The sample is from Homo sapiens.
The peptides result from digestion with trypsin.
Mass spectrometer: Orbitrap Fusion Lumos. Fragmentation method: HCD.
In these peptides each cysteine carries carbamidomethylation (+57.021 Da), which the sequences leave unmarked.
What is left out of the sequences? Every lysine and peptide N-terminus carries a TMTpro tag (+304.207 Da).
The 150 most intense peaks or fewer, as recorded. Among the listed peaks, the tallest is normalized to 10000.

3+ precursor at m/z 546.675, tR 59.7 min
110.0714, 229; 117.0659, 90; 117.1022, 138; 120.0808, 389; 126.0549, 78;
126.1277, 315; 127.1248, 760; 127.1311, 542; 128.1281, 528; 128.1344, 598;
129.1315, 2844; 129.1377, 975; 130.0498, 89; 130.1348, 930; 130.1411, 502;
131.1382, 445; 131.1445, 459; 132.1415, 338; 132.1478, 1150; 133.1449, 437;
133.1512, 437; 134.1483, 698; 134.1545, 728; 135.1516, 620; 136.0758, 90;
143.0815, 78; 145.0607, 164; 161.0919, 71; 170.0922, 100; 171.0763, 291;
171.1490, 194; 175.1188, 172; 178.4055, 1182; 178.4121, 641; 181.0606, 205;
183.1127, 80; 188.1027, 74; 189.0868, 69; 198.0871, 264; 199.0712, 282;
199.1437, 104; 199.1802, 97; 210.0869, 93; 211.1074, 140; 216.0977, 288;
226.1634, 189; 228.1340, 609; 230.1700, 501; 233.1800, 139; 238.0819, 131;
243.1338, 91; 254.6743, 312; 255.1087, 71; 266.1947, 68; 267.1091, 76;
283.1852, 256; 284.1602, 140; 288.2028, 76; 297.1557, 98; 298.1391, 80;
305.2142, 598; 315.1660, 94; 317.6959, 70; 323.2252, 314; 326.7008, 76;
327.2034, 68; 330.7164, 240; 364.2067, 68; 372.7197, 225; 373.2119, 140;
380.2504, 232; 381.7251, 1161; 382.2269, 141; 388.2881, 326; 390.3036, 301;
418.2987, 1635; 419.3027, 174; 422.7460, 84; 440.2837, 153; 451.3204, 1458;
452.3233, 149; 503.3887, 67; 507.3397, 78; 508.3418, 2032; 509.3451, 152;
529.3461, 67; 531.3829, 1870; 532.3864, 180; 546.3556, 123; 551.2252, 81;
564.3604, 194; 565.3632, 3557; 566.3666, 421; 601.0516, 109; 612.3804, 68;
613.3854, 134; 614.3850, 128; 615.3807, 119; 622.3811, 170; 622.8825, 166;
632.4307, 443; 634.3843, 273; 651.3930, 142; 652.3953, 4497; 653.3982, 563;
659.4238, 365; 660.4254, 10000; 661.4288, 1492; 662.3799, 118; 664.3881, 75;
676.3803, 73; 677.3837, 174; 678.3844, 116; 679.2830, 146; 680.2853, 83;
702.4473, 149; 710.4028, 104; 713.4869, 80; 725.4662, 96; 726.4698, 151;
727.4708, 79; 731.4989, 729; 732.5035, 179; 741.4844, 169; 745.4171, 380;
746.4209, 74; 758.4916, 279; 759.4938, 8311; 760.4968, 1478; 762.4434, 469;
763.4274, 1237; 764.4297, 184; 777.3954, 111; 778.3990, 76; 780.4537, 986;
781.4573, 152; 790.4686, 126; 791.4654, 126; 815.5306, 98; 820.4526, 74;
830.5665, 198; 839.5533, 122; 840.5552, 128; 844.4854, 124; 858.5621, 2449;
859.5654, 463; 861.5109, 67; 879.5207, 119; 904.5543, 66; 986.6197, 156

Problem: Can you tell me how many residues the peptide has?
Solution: 10 residues.

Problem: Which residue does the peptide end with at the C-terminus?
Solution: Residue: lysine (K).

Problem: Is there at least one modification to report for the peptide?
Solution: No, none to report.

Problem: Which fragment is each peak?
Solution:
117.0659  int(SG-CO)
126.1277  reporter ion
127.1248  reporter ion
127.1311  reporter ion
128.1281  reporter ion
128.1344  reporter ion
129.1315  reporter ion
129.1377  reporter ion
130.1348  reporter ion
130.1411  reporter ion
131.1382  reporter ion
131.1445  reporter ion
132.1415  reporter ion
132.1478  reporter ion
133.1449  reporter ion
133.1512  reporter ion
134.1483  reporter ion
134.1545  reporter ion
135.1516  reporter ion
145.0607  int(SG)
171.1490  int(VV-CO)
188.1027  int(QS-CO)
198.0871  int(QS-H2O)
199.1437  int(VV)
216.0977  int(QS)
226.1634  y1++
228.1340  int(VQ)
243.1338  int(LE)
254.6743  y2++
283.1852  y3++
297.1557  int(VQS-H2O)
305.2142  intact tag
315.1660  int(VQS)
317.6959  y4-H2O++
326.7008  y4++
327.2034  int(VVQ)
381.7251  y5-H2O++
382.2269  y5-H2O++ iso1
390.3036  a1+
418.2987  b1+
419.3027  b1+ iso1
451.3204  y1+
452.3233  y1+ iso1
503.3887  a2+
508.3418  y2+
509.3451  y2+ iso1
531.3829  b2+
532.3864  b2+ iso1
565.3632  y3+
566.3666  y3+ iso1
632.4307  a3+
634.3843  y4-H2O+
652.3953  y4+
653.3982  y4+ iso1
660.4254  b3+
661.4288  b3+ iso1
731.4989  a4+
732.5035  a4+ iso1
741.4844  b4-H2O+
759.4938  b4+
760.4968  b4+ iso1
762.4434  y5-H2O+
763.4274  y5-NH3+
764.4297  y5-NH3+ iso1
780.4537  y5+
781.4573  y5+ iso1
830.5665  a5+
840.5552  b5-H2O+
858.5621  b5+
859.5654  b5+ iso1
861.5109  y6-H2O+
879.5207  y6+
986.6197  b6+

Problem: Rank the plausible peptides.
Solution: LLEVVQSGGK (99%)

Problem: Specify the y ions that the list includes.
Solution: y1, y2, y3, y4, y5 and y6.

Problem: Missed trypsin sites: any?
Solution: Missed cleavages: none.

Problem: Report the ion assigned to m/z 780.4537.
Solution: The ion observed at m/z 780.4537 is y5+. It represents the last 5 residues (QSGGK), charge 1+.